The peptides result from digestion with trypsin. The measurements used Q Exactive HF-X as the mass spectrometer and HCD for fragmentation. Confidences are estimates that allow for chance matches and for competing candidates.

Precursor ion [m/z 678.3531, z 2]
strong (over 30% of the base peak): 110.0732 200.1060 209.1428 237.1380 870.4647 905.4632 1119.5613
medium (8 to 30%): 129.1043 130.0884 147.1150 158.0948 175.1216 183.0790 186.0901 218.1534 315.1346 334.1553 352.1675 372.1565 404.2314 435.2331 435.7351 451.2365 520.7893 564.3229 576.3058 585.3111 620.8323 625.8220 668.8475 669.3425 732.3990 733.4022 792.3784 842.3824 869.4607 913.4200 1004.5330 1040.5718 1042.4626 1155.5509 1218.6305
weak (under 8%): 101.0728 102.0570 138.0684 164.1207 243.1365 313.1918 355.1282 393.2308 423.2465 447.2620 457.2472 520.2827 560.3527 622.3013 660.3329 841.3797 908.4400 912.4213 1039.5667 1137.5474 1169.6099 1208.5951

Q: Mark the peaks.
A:
immonium H: 110.0732
y1-NH3: 158.0948
y1: 175.1216
a2: 209.1428
b2: 237.1380
b3-H2O: 334.1553
b3: 352.1675
y4: 404.2314
b4: 451.2365
b5: 564.3229
parent-H2O++: 669.3425
y7: 792.3784
y8: 905.4632
y9: 1004.5330
y10: 1119.5613
y11: 1218.6305

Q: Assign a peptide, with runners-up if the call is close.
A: HVDVLIC(cam)DTAGR (prob. 0.99)

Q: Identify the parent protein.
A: Signal recognition particle receptor FtsY (ftsY, A0A1D2KXM9, Brochothrix thermosphacta), residues 202 to 213.